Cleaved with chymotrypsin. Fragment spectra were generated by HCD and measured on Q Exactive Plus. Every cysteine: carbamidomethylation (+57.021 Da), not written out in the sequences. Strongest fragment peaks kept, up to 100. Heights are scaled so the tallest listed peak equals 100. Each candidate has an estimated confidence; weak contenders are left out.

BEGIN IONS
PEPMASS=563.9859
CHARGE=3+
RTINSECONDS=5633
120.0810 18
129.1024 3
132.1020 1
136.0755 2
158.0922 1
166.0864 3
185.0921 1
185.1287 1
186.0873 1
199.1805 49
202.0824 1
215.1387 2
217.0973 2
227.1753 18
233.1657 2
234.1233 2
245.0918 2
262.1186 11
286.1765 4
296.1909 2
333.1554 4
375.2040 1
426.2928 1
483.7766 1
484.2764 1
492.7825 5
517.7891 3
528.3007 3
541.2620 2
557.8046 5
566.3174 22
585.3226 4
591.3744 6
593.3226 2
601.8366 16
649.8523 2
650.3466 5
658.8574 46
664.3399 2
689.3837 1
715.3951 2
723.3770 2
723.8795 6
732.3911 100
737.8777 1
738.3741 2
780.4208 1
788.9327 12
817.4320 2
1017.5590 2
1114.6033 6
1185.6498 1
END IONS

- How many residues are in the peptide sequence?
  It has 14 residues.

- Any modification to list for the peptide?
  Modifications to report: none.

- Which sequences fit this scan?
  IIFNAPSLQDRLRF, 99%

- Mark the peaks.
  y1 (166.0864); y4 (591.3744); y4 2+ (296.1909); y8 2+ (517.7891); y9 2+ (566.3174); y10 2+ (601.8366); y11 2+ (658.8574); y12 2+ (732.3911); y13 2+ (788.9327); b2 (227.1753); y6-NH3 (817.4320); y9-NH3 (1114.6033); y9-NH3 2+ (557.8046); y10-NH3 2+ (593.3226); y11-H2O 2+ (649.8523); y11-NH3 2+ (650.3466); y12-NH3 2+ (723.8795); y13-NH3 2+ (780.4208); a2 (199.1805); internal NA-CO (158.0922); internal PS (185.0921); internal NA (186.0873); internal FN-CO (234.1233); internal FN (262.1186); internal FNA (333.1554); internal IFN (375.2040); internal RLR (426.2928); internal PSLQD (541.2620); imm. F (120.0810)